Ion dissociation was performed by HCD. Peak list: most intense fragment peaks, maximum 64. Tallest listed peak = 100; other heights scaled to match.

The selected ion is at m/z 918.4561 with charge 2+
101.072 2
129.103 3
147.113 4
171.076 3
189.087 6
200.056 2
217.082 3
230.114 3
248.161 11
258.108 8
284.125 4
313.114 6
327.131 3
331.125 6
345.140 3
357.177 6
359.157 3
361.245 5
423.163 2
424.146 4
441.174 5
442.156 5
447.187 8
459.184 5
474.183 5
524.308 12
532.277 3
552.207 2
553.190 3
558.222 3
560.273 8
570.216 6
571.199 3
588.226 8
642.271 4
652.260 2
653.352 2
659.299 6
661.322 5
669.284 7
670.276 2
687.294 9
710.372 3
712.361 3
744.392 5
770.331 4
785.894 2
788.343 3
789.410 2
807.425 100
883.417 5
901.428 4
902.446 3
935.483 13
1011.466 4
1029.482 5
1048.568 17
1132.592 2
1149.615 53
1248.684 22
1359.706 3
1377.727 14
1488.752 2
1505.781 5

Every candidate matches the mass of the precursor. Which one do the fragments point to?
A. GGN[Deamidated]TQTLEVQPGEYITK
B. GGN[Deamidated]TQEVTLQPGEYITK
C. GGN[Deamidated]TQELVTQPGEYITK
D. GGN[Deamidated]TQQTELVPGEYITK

Which one? B, GGN[Deamidated]TQEVTLQPGEYITK. The b and y ion matches total 14 for A, 20 for B, 16 for C and 12 for D.

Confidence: 0.99
Annotation: 101.072 immonium Q, 129.103 y1-H2O, 147.113 y1, 189.087 int(N[Deamidated]T-CO), 217.082 int(N[Deamidated]T), 230.114 int(TQ), 248.161 y2, 258.108 int(QE), 284.125 int(PGE), 313.114 b4-H2O, 327.131 int(N[Deamidated]TQ-H2O), 331.125 b4, 345.140 int(N[Deamidated]TQ), 357.177 int(QEV), 359.157 int(TQE), 361.245 y3, 441.174 b5-H2O, 442.156 b5-NH3, 447.187 int(PGEY), 459.184 b5, 474.183 int(N[Deamidated]TQE), 524.308 y4, 560.273 int(PGEYI), 570.216 b6-H2O, 571.199 b6-NH3, 588.226 b6, 653.352 y5, 659.299 a7, 661.322 int(PGEYIT), 669.284 b7-H2O, 687.294 b7, 710.372 y6, 744.392 y13-H2O++, 770.331 b8-H2O, 788.343 b8, 789.410 y7-H2O, 807.425 y7, 883.417 b9-H2O, 901.428 b9, 935.483 y8, 1011.466 b10-H2O, 1029.482 b10, 1048.568 y9, 1132.592 y10-NH3, 1149.615 y10, 1248.684 y11, 1359.706 y12-H2O, 1377.727 y12, 1488.752 y13-NH3, 1505.781 y13